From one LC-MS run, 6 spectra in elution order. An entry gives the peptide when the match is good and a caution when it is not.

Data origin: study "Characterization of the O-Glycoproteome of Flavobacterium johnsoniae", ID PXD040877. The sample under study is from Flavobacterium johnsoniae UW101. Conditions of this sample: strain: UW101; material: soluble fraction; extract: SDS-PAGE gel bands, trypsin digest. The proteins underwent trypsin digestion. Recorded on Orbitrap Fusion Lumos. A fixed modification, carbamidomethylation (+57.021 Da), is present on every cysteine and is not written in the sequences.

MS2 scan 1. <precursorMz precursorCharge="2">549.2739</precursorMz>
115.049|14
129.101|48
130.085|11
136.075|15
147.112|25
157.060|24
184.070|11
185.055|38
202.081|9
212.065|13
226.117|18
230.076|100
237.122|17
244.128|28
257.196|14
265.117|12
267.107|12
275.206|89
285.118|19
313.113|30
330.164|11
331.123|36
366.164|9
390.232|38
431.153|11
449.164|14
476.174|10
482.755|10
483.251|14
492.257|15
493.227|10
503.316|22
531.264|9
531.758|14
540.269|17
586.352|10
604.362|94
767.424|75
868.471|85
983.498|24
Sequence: NN[Deamidated]TYTIDKK
Estimated probability: 90%
Other contenders: N[Deamidated]NTYTIDKK, probability 10%
Positional isomers that this scan does not fully resolve.
PTMs: deamidation on N2
Fragment ions for the leading candidate:
y1 +K 147.112
y2 +K 275.206
y3 +D 390.232
y4 +I 503.316
y5 +T 604.362
y6 +Y 767.424
y7 +T 868.471
y8 +N[Deamidated] 983.498
y8++ 492.257
b2 +NN[Deamidated] 230.076
b3 +T 331.123
y1-H2O 129.101
y1-NH3 130.085
y2-H2O 257.196
y5-H2O 586.352
y8-H2O++ 483.251
b2-H2O 212.065
b3-H2O 313.113
b4-H2O 476.174
a2 202.081
precursor-H2O++ 540.269
TY-CO internal 237.122
DK internal 244.128
TY internal 265.117
TID internal 330.164
TYT internal 366.164
YTID internal 493.227
immonium Y 136.075

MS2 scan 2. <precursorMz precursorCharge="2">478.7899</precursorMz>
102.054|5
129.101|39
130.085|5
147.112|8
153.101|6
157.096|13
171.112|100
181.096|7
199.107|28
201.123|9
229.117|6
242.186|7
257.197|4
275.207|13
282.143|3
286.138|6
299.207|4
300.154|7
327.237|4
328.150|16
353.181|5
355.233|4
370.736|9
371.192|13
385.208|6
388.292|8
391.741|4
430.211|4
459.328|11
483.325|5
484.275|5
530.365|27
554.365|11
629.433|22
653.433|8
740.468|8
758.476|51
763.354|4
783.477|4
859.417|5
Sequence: [Acetyl]-GVEVAALKK
Estimated probability: 85%
Other contenders: -
PTMs: acetylation on the N-terminus
Fragment ions:
y1 +K 147.112
y2 +K 275.207
y3 +L 388.292
y4 +A 459.328
y5 +A 530.365
y6 +V 629.433
y7 +E 758.476
b2 +[Acetyl]-GV 199.107
b3 +E 328.150
y1-H2O 129.101
y1-NH3 130.085
y2-H2O 257.197
y7-H2O 740.468
y7-H2O++ 370.736
b2-H2O 181.096
a2 171.112
a3 300.154
VE-CO internal 201.123
VE internal 229.117
LK internal 242.186
VAAL internal 355.233
EVAA internal 371.192
immonium E 102.054

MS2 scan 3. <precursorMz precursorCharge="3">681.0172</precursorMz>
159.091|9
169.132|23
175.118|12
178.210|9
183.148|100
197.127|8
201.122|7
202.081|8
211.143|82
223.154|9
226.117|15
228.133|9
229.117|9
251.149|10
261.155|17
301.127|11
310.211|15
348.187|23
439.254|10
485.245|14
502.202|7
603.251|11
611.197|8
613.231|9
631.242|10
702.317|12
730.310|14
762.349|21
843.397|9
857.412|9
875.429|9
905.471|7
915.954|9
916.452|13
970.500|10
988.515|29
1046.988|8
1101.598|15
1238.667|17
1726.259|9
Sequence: [Delta:H(2)C(2)]-LAVESNYHILINYHSNK
Estimated probability: 85%
Other contenders: -
PTMs: an acetaldehyde adduct on the N-terminus
Fragment ions:
y2 +NK 261.155
y3 +S 348.187
y4 +H 485.245
y6 +NY 762.349
y7 +I 875.429
y8 +L 988.515
y9 +I 1101.598
y10 +H 1238.667
y15++ 915.954
b2 +[Delta:H(2)C(2)]-LA 211.143
b3 +V 310.211
b4 +E 439.254
y8-H2O 970.500
a2 183.148
VE-CO internal 201.122
SN internal 202.081
HI-CO internal 223.154
IN internal 228.133
VE internal 229.117
HI internal 251.149
YH internal 301.127
SNYH internal 502.202
y15++ iso1 916.452

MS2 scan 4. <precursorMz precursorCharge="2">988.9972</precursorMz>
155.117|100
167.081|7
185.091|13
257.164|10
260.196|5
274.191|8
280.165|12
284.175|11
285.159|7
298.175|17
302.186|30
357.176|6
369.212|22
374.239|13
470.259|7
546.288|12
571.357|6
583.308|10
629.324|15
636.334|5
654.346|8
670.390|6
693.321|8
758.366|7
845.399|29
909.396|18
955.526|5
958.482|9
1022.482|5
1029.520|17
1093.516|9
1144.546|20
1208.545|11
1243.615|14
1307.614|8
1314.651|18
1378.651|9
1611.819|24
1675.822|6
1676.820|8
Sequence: [Delta:H(2)C(2)]-KFPSIAVDAISEM[Oxidation]GDNLK
Estimated probability: 90%
Other contenders: -
PTMs: an acetaldehyde adduct on the N-terminus and oxidation on M13
Fragment ions:
y2 +LK 260.196
y3 +N 374.239
y5 +GD 546.288
y6 +M[Oxidation] 693.321
y8 +SE 909.396
y9 +I 1022.482
y10 +A 1093.516
y11 +D 1208.545
y12 +V 1307.614
y13 +A 1378.651
y16 +PSI 1675.822
b1 +[Delta:H(2)C(2)]-K 155.117
b2 +F 302.186
b6 670.390
b9 +VDA 955.526
y6-CH4SO 629.324
y7-CH4SO 758.366
y8-CH4SO 845.399
y9-CH4SO 958.482
y10-CH4SO 1029.520
y11-CH4SO 1144.546
y12-CH4SO 1243.615
y13-CH4SO 1314.651
y16-CH4SO 1611.819
b2-H2O 284.175
b2-NH3 285.159
a2 274.191
PS-H2O internal 167.081
PS internal 185.091
PSI-H2O internal 280.165
PSI internal 298.175
AVDA internal 357.176
PSIA internal 369.212
PSIAVD internal 583.308
y16 iso1 1676.820

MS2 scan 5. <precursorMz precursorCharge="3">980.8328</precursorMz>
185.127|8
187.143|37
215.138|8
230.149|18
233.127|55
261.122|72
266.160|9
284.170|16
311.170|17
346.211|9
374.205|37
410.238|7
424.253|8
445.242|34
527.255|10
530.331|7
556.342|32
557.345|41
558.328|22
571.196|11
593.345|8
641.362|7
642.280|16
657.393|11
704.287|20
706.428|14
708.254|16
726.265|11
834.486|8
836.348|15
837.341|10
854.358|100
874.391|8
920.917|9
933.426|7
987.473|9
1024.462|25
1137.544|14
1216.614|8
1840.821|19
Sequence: TLPYIALVTKPGVTM[Dioxidation]ADLGIPDDNEHK
Estimated probability: 35%
Other contenders: -
Fragment ions:
y2 +HK 284.170
y4 +NE 527.255
y5 +D 642.280
y7 +PD 854.358
y9 +GI 1024.462
y10 +L 1137.544
y17 1840.821
y17++ 920.917
b2 +TL 215.138
y2-H2O 266.160
y7-H2O 836.348
b6-H2O 641.362
a2 187.143
LPY internal 374.205
PYIA internal 445.242
PYIAL internal 558.328
PDDNE internal 571.196
PYIALV internal 657.393
PDDNEH internal 708.254

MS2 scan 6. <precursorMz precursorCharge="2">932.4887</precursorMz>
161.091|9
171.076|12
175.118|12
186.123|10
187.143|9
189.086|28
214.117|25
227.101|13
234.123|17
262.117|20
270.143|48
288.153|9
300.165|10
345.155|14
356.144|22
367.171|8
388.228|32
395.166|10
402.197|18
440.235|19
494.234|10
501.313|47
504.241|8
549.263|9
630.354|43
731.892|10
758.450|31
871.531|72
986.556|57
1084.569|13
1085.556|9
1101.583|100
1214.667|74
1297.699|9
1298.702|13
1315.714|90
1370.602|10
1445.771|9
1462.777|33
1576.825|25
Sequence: STVNFTIDDLKEIANR[Dimethyl]
Estimated probability: 75%
Other contenders: -
Fragment ions:
y3 +ANR[Dimethyl] 388.228
y4 +I 501.313
y5 +E 630.354
y6 +K 758.450
y7 +L 871.531
y8 +D 986.556
y9 +D 1101.583
y10 +I 1214.667
y11 +T 1315.714
y12 +F 1462.777
y12++ 731.892
y13 +N 1576.825
b2 +ST 189.086
b3 +V 288.153
b4 +N 402.197
b5 +F 549.263
y1-NH3 186.123
y2-NH3 300.165
y11-H2O 1297.699
b2-H2O 171.076
b3-H2O 270.143
a2 161.091
VN internal 214.117
NF-CO internal 234.123
NF internal 262.117
y11-H2O iso1 1298.702